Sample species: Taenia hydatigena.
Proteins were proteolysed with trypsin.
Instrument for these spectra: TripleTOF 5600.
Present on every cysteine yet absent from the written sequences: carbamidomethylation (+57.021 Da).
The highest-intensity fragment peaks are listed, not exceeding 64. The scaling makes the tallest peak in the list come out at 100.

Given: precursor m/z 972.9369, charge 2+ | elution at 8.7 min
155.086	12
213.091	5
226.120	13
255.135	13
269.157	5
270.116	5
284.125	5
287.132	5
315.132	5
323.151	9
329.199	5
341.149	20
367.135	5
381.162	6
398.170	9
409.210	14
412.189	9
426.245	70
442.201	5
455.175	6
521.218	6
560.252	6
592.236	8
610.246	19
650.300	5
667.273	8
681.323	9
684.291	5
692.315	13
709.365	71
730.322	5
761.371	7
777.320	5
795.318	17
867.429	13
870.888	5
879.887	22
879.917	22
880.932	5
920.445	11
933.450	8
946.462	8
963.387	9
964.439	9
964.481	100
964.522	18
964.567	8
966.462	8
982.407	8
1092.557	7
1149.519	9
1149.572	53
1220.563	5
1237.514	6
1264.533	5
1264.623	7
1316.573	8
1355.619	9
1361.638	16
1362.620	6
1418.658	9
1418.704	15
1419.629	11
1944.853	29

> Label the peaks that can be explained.
329.20 [y3 +GPR]; 426.25 [y4 +P]; 709.37 [y7 +PGE]; 867.43 [y9 +GT]; 964.48 [y10 +P]; 1092.56 [y11 +Q]; 1149.57 [y12 +G]; 1361.64 [y14 +PD]; 681.32 [y14²⁺]; 1418.66 [y15 +G]; 879.92 [y19²⁺]; 284.13 [b3 +GEP]; 341.15 [b4 +G]; 412.19 [b5 +A]; 946.46 [y10-H2O]; 870.89 [y19-H2O²⁺]; 963.39 [b11-H2O]; 964.44 [parent-NH3²⁺]; 226.12 [int QP]; 398.17 [int PDGQ]

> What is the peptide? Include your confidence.
1. GEPGADGPDGQPGTPGEPGPR	99%